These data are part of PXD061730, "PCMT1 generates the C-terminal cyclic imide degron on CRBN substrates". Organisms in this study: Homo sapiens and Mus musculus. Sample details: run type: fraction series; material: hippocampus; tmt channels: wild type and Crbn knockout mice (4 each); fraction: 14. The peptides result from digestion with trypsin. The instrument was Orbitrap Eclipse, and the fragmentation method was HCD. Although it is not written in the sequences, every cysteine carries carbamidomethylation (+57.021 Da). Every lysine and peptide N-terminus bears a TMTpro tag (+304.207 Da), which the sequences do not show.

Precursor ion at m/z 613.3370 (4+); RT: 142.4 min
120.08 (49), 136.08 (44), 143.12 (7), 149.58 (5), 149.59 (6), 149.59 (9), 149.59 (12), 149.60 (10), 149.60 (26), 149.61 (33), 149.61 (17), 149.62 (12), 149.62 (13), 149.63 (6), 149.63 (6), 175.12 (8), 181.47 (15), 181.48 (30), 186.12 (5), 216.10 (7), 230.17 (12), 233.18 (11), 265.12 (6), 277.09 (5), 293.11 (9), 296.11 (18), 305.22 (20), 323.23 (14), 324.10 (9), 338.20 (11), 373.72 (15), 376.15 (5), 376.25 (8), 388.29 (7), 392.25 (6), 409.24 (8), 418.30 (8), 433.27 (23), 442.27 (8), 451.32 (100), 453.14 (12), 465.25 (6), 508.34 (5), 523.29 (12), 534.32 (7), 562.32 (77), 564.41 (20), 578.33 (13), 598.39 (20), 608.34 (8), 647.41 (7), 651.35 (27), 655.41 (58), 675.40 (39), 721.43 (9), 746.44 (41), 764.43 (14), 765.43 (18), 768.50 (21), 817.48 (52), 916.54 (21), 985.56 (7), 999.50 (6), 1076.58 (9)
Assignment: QELAAVCYETNVLGFK
Confidence: 99%
Chemical formula: C98[13C]14H178N22[15N]4O32S
Stretches of unproven order: Y8-V12
Interpreted peaks: 120.08 [imm(F)] | 136.08 [imm(Y)] | 216.10 [TN internal] | 265.12 [YE-CO internal] | 293.11 [YE internal] | 296.11 [CY-CO internal] | 305.22 [tag ion] | 324.10 [CY internal] | 433.27 [b1] | 451.32 [y1] | 453.14 [CYE internal] | 534.32 [a2] | 562.32 [b2] | 598.39 [y2] | 647.41 [a3] | 655.41 [y3] | 675.40 [b3] | 746.44 [b4] | 768.50 [y4] | 817.48 [b5] | 916.54 [b6] | 1076.58 [b7]